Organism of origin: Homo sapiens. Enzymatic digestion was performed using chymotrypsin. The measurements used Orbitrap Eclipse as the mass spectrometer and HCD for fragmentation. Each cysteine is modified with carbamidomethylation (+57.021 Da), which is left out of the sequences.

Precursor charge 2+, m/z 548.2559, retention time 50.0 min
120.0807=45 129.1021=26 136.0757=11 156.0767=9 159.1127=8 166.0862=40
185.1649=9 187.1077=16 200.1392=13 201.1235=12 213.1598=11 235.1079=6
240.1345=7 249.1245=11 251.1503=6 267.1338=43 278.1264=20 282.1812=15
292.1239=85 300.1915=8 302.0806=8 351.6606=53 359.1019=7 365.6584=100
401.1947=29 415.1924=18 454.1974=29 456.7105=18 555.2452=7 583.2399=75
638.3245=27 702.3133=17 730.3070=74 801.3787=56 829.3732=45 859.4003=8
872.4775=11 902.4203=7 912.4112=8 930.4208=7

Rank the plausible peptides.
RCHEFVTF
Confidence: 99%

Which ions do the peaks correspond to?
y1+ 166.0862
y2+ 267.1338
b3+ 454.1974
b4+ 583.2399
b4++ 292.1239
b5+ 730.3070
b5++ 365.6584
b6+ 829.3732
b6++ 415.1924
b7+ 930.4208
y2-H2O+ 249.1245
b7-H2O+ 912.4112
b7-H2O++ 456.7105
a4+ 555.2452
a5+ 702.3133
a6+ 801.3787
int. VT 201.1235
imm(F) 120.0807

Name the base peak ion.
The peak at m/z 365.6584 comes from b5++, that is, the first 5 residues (RCHEF), charge 2+.

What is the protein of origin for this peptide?
Protein kinase C alpha type (PRKCA, P17252), residues 77 to 84 (shared; other genes: 2).